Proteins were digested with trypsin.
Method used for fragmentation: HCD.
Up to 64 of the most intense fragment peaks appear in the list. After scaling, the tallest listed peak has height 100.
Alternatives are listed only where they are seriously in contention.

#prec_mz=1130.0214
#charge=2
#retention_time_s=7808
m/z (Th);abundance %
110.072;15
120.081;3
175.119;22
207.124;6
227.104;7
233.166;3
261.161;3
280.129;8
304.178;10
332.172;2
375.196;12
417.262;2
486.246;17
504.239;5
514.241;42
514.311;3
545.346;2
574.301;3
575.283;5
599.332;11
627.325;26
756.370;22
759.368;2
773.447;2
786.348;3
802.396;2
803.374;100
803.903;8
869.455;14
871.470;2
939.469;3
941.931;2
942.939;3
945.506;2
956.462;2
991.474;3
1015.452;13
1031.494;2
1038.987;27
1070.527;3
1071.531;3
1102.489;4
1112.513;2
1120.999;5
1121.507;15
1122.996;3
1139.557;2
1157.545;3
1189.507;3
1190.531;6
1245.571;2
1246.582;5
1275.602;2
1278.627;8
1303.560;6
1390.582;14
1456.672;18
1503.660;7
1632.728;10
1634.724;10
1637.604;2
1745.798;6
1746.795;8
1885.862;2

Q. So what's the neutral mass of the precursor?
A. 2258.028 Da, i.e. (m/z − 1.00728) × 2.

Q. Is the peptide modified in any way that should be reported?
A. Yep: cyclisation to pyroglutamate on the N-terminus.

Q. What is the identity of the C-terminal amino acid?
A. Arginine (R).

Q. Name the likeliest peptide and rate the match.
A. [-17.0265]-QAPPHIELSNSSPDPMAEAER
Probability correct: 0.99

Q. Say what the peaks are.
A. y7 (803.374), b5 (514.241), y19²⁺ (1038.987), b6 (627.325), y1 (175.119), b7 (756.370), b14 (1456.672), a5 (486.246), prec-NH3²⁺ (1121.507), immonium H (110.072), b8 (869.455), y13 (1390.582), y9 (1015.452), y3 (375.196), a6 (599.332), y15 (1632.728), b3 (280.129), y16 M+1 (1746.795), y14 (1503.660), y16 (1745.798), y12 (1303.560), prec-H2O²⁺ (1120.999), y5 (575.283), y4 (504.239), y10 (1102.489), b10 M+1 (1071.531), y11 (1189.507), b9-NH3 (939.469), internal-PPHIE (574.301), b10 (1070.527), b11 (1157.545), b18²⁺ (942.939), y7-NH3 (786.348), b11-H2O (1139.557), internal-PPH (332.172), y17²⁺ (941.931)

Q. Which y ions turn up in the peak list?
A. y1, y3, y4, y5, y7, y9, y10, y11, y12, y13, y14, y15, y16, y17 and y19.